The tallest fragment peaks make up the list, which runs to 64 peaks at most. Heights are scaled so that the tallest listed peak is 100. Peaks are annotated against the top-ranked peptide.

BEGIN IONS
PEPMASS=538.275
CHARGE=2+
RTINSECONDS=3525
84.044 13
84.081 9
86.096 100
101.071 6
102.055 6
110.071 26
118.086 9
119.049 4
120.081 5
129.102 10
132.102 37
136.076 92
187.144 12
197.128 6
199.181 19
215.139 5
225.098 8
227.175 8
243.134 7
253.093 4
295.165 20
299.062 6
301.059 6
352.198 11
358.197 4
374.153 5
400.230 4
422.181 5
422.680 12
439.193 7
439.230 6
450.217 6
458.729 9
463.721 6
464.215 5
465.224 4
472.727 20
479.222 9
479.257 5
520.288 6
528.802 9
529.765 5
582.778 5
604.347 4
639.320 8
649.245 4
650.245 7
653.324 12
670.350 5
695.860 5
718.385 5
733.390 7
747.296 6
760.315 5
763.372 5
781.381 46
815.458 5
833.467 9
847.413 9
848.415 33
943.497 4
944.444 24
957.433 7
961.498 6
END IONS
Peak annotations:
132.102 y1
295.165 y2
215.139 b2
352.198 b3
439.230 b4
653.324 b6
781.381 b7
944.444 b8
472.727 b8++
197.128 b2-H2O
520.288 b5-H2O
763.372 b7-H2O
463.721 b8-H2O++
464.215 b8-NH3++
187.144 a2
529.765 precursor-NH3++
225.098 int HS
439.193 int HSVD
84.044 immonium Q-NH3
86.096 immonium L/I
101.071 immonium Q
110.071 immonium H
136.076 immonium Y
Rank 1: TLHSVDQYL
Est. probability: 99%
Modifications: none
Formula: C48H74N12O16
Calculated mass: 1074.5346 Da
Intensity explained: 61%
Cleavages seen: 6 of 8
Organism: Homo sapiens

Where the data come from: Sample species: Homo sapiens. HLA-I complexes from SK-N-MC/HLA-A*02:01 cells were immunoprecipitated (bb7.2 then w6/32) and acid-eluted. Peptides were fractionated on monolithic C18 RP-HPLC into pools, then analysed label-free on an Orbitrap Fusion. Sample details: run type: fraction series; strain: SK-N-MC expressing HLA-A*02:01; material: cells; health: Ewing sarcoma; treatment: interferon gamma; dose: 100 IU/mL; time: 24 h; extract: HLA class I peptides (bb7.2 immunoprecipitation); fraction: 10. Measurement was carried out with no protease digestion. The instrument in this experiment was Orbitrap Fusion; ions were fragmented by HCD.